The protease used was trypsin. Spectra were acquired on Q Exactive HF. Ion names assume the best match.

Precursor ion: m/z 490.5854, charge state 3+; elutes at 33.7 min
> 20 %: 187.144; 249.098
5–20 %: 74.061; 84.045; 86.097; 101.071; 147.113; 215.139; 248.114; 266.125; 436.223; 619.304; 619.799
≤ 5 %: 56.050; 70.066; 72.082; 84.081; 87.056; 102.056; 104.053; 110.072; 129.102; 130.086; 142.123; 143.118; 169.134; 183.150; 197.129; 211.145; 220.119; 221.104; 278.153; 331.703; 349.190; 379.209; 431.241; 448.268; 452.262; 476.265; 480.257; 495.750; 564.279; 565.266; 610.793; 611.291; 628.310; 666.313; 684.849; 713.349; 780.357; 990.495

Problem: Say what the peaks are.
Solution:
147.113 y1
74.061 y1^2
278.153 y2
349.190 y3
436.223 y4
565.266 y5
666.313 y6
780.357 y7
990.495 y9
495.750 y9^2
564.279 y10^2
628.310 y11^2
684.849 y12^2
215.139 b2
480.257 b4
129.102 y1-H2O
130.086 y1-NH3
619.304 y11-H2O^2
619.799 y11-NH3^2
197.129 b2-H2O
187.144 a2
452.262 a4
183.150 internal PL-CO
211.145 internal PL
266.125 internal QH
379.209 internal IQH
476.265 internal IQHP
70.066 Imm-P
84.045 Imm-E-H2O
84.081 Imm-K-NH3
86.097 Imm-L/I
87.056 Imm-N
101.071 Imm-Q
102.056 Imm-E
104.053 Imm-M
110.072 Imm-H

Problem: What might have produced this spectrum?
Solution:
- TIQHPLNTESAMK - high, 99%